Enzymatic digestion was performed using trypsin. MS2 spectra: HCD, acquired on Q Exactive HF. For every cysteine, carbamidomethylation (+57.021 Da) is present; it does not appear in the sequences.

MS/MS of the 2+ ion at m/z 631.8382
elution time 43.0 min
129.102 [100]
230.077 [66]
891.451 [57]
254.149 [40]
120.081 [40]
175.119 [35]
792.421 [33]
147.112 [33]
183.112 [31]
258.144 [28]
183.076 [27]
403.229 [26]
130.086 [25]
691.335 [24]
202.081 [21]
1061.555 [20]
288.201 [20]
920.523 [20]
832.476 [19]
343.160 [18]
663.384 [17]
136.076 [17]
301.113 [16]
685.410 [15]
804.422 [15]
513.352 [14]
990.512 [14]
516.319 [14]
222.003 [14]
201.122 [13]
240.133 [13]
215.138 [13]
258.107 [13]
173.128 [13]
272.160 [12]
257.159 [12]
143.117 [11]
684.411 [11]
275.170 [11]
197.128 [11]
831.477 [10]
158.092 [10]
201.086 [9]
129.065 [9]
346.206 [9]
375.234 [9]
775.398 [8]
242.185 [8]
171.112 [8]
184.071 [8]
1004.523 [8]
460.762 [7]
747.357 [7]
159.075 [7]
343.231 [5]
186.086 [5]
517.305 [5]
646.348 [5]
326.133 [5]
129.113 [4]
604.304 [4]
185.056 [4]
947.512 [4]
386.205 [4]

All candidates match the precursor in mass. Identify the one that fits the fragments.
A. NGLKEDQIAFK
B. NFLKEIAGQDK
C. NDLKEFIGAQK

C. Matched b and y ions by option: 1 for A, 1 for B and 13 for C.

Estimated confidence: confident
Fragment ions:
  129.10 y1-H2O
  230.08 b2
  120.08 F immonium
  792.42 y7
  147.11 y1
  258.14 y2-NH3
  403.23 y4
  130.09 y1-NH3
  202.08 a2
  920.52 y8
  343.16 b3
  663.38 y6
  516.32 y5
  257.16 y2-H2O
  275.17 y2
  346.21 y3
  775.40 y7-NH3
  460.76 y8^2
  747.36 b6
  517.31 y9^2
  646.35 y6-NH3
  326.13 b3-NH3
  386.21 y4-NH3